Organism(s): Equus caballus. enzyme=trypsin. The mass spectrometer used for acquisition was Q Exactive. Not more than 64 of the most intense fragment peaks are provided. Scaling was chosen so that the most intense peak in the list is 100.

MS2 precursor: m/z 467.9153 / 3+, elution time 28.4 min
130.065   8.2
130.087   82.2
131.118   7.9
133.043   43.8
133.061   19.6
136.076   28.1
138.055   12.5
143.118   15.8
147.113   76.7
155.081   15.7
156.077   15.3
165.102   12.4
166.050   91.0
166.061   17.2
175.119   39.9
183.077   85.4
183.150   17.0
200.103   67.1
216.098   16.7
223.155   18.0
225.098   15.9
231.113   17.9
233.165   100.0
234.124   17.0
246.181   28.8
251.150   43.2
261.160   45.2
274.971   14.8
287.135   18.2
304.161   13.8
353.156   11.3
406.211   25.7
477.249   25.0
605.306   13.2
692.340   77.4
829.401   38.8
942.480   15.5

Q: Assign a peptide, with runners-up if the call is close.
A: AQFILHSQAC(+57.02)VK (near certain, 99%)

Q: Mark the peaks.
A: internal-FI-CO at 233.165, b2-NH3 at 183.077, y1-NH3 at 130.087, y6 at 692.340, y1 at 147.113, b2 at 200.103, internal-FI at 261.160, immonium C(cam) at 133.043, internal-LH at 251.150, y7 at 829.401, y2 at 246.181, y3 at 406.211, y4 at 477.249, internal-SQA at 287.135, internal-LH-CO at 223.155, internal-SQ at 216.098, internal-HS at 225.098, y8 at 942.480, y5 at 605.306, internal-HSQ at 353.156

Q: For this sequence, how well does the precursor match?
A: The error is +0.4 ppm, given a calculated m/z of 467.9151.

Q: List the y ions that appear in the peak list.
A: y1, y2, y3, y4, y5, y6, y7 and y8.